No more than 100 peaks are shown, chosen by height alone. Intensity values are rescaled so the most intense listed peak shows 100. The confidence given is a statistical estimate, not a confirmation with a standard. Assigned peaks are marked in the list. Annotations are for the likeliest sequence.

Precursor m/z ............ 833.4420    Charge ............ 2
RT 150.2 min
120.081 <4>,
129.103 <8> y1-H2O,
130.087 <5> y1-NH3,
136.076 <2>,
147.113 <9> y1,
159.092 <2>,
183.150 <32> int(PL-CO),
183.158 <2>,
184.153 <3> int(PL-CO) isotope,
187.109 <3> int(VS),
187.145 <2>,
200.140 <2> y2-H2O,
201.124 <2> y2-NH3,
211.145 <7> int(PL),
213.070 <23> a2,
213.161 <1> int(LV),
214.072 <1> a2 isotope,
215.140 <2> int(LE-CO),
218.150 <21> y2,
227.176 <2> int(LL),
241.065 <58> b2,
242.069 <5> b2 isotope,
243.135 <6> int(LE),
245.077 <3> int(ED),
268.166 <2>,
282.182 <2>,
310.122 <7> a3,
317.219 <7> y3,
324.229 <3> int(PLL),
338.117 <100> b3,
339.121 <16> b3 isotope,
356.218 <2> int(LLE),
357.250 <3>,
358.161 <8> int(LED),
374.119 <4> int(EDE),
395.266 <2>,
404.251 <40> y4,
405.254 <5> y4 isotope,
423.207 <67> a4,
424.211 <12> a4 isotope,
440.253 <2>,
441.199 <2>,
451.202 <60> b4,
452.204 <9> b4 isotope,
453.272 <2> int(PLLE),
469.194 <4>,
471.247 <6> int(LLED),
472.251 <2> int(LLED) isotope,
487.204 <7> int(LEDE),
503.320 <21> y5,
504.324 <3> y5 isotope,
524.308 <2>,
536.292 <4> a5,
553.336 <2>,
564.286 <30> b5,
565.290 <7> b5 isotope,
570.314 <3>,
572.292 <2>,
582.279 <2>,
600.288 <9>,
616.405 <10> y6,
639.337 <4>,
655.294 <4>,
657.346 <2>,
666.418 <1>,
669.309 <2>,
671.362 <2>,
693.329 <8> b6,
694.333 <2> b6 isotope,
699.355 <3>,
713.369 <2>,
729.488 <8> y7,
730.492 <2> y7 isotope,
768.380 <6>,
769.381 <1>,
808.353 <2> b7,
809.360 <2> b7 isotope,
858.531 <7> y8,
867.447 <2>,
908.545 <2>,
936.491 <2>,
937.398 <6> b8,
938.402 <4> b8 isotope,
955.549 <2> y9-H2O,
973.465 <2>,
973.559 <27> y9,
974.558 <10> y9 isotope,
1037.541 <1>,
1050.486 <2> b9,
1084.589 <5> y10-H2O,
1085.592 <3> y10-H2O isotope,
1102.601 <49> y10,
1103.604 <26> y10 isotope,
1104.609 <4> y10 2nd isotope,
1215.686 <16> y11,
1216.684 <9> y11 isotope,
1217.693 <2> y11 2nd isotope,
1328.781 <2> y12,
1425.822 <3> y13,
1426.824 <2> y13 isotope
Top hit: C(pyrocam)PPLLEDELLVSVAK
Match probability: 75%
Alternatives: none of these - 25%
Measured neutral mass: 1664.869 Da

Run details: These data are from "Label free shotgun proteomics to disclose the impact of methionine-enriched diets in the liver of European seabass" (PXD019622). Sample species: Dicentrarchus labrax. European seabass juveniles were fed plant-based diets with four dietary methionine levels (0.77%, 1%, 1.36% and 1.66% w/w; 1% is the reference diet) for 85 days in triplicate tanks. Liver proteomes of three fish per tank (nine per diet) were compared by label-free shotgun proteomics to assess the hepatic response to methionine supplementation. Conditions of this sample: material: liver; time: 85 days of feeding. Proteins were subjected to digestion with trypsin. The peptides were measured on Q Exactive.